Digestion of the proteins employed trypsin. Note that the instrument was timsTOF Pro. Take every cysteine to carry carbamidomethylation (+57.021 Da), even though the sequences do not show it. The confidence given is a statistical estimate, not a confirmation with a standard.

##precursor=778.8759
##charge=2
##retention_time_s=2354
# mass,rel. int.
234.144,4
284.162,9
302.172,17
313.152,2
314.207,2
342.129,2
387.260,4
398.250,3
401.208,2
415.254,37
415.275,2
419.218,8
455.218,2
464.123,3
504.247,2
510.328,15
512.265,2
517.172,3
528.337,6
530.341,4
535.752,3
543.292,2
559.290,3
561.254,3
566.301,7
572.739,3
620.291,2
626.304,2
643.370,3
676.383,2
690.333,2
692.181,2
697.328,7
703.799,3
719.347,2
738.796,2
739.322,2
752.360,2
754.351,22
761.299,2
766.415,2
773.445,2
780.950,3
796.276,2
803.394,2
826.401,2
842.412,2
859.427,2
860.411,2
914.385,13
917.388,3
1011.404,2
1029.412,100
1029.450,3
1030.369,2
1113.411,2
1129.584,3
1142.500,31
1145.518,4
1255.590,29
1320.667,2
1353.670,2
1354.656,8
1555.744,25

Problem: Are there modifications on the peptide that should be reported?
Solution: No, none.

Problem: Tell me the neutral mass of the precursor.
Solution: First m/z − 1.00728, then × 2: 1555.737 Da.

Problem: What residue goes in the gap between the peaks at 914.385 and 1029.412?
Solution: Measured gap 115.027 versus residue mass 115.027: a match to aspartate (D).

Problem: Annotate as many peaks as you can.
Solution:
m/z 234.144: y2 +SK
m/z 419.218: y4 +QG
m/z 566.301: y5 +F
m/z 697.328: y6 +M
m/z 754.351: y7 +G
m/z 914.385: y8 +C
m/z 1029.412: y9 +D
m/z 1142.500: y10 +I
m/z 1255.590: y11 +L
m/z 1354.656: y12 +V
m/z 302.172: b3 +TTV
m/z 415.254: b4 +L
m/z 528.337: b5 +I
m/z 643.370: b6 +D
m/z 803.394: b7 +C
m/z 860.411: b8 +G
m/z 401.208: y4-H2O
m/z 1011.404: y9-H2O
m/z 719.347: y13-H2O²⁺
m/z 284.162: b3-H2O
m/z 510.328: b5-H2O
m/z 842.412: b8-H2O
m/z 387.260: a4
m/z 314.207: internal TVL
m/z 464.123: internal DCGM

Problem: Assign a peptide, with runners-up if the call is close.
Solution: TTVLIDCGMFQGSK (confidence 99%)

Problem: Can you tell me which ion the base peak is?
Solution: Assignment for m/z 1029.412: y9, i.e. the last 9 residues (DCGMFQGSK), charge 1+.